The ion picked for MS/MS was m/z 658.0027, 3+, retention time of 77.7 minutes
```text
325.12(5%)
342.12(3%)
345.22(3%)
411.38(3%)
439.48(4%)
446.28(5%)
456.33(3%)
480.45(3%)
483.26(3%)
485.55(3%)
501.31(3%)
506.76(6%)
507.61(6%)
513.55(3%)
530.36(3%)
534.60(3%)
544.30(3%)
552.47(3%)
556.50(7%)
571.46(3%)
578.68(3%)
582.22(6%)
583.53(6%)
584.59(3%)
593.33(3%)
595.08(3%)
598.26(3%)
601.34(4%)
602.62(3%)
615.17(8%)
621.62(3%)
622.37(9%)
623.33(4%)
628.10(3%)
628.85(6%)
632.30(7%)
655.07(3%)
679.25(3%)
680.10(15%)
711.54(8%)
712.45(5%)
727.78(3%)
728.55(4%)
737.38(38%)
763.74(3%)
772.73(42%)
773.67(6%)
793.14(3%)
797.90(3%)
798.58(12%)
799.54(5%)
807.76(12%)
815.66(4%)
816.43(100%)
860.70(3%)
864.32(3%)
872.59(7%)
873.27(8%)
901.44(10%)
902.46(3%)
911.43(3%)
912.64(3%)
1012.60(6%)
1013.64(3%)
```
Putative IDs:
1. K(carb)GLSADDMVTLSGAHTIGR [0.70]
2. (carb)-KGLSADDMVTLSGAHTIGR [0.15]
Same sequence; the site is what is uncertain.
Measured neutral mass: 1970.986 Da
Identified fragments, assuming the first: 345.22 -> y3; 446.28 -> y4; 583.53 -> y5; 584.59 -> y5 M+1; 615.17 -> b6; 711.54 -> y7; 772.73 -> y15++; 798.58 -> y8; 799.54 -> y8 M+1; 901.44 -> y18++; 1012.60 -> y10; 1013.64 -> y10 M+1

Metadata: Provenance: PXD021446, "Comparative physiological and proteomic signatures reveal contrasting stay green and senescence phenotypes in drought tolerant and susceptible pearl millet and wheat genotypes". The study's record names Triticum aestivum and [Pennisetum] glaucum subsp. monodii. Peptides were produced with trypsin as the protease. Spectra from LTQ Orbitrap Elite, fragmentation method CID. Fragments were measured at unit resolution, so match them within 0.5 m/z.